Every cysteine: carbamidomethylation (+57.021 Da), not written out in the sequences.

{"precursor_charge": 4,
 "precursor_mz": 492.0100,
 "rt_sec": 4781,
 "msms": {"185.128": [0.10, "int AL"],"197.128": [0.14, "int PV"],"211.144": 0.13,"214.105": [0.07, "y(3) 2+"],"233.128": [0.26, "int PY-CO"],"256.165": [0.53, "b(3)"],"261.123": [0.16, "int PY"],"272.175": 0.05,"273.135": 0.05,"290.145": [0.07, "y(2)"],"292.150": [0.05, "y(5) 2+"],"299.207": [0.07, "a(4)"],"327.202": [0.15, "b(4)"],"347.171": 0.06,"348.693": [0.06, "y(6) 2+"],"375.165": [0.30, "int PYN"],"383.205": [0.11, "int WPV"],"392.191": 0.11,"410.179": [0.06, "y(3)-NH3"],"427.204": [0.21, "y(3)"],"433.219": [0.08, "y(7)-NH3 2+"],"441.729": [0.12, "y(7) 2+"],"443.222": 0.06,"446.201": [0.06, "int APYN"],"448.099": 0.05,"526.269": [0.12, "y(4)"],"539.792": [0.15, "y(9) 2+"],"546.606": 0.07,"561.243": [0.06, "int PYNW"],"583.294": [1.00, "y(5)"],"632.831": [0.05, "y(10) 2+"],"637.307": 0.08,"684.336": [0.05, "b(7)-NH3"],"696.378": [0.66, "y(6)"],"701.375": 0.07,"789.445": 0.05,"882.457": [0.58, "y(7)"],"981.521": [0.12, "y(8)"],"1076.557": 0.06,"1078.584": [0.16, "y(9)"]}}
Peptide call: AALAPYNWPVWLGVHDR
Reliability: 99%
Other candidates: none close
PTMs: none | Calculated monoisotopic mass: 1964.0057 Da | Mass error: +2.6 ppm | Explained intensity: 87% | Protein match: C-type lectin domain family 11 member A (CLEC11A, Q9Y240) | Position in protein: 229-245 | Residues the ladder does not order: A1-L3, P5-N7, D16-R17

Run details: The biological source of the sample is Homo sapiens. Conditions of this sample: material: exosomes (extracellular vesicles) from AML blasts; clinical group: acute myeloid leukemia; method: LC-MS/MS, Q Exactive. The protein sample was treated with trypsin for digestion. Fragmentation | HCD.